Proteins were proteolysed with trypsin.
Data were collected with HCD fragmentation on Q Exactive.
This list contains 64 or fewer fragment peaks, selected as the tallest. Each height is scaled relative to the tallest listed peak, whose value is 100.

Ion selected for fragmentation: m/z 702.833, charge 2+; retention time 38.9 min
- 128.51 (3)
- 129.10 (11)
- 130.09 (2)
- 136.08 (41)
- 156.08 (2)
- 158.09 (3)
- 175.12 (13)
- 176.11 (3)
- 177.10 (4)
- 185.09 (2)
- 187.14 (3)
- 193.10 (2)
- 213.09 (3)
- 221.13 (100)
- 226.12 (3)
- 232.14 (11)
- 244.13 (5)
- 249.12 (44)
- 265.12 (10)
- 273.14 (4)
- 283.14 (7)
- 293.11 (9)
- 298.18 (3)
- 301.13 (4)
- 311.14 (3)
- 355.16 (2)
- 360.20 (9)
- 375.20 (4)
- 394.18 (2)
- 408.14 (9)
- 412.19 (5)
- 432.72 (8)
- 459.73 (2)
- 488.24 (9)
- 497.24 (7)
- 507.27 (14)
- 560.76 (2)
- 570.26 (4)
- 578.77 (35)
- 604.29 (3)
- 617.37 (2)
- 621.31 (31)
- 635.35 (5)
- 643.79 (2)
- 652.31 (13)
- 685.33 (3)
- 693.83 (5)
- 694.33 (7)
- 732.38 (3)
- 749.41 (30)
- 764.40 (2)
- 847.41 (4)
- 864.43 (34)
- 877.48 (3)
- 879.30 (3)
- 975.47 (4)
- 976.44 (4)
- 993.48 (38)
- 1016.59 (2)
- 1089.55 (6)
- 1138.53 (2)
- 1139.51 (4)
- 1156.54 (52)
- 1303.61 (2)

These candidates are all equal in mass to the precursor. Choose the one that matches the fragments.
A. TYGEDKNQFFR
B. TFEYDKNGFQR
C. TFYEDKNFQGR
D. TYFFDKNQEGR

Answer C: TFYEDKNFQGR.

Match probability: 99%
Fragment annotation: y1 at 175.12 | y2 at 232.14 | y3 at 360.20 | y4 at 507.27 | y5 at 621.31 | y6 at 749.41 | y6 2+ at 375.20 | y7 at 864.43 | y7 2+ at 432.72 | y8 at 993.48 | y8 2+ at 497.24 | y9 at 1156.54 | y9 2+ at 578.77 | y10 at 1303.61 | y10 2+ at 652.31 | b2 at 249.12 | b3 at 412.19 | y1-NH3 at 158.09 | y5-NH3 at 604.29 | y6-NH3 at 732.38 | y7-NH3 at 847.41 | y8-H2O at 975.47 | y8-NH3 at 976.44 | y8-H2O 2+ at 488.24 | y9-H2O at 1138.53 | y9-NH3 at 1139.51 | y9-NH3 2+ at 570.26 | y10-NH3 2+ at 643.79 | b3-H2O at 394.18 | a2 at 221.13 | p-H2O 2+ at 693.83 | DK internal at 244.13 | YE-CO internal at 265.12 | FY-CO internal at 283.14 | YE internal at 293.11 | FY internal at 311.14 | YED internal at 408.14 | imm. Y at 136.08 | p-H2O 2+ isotope at 694.33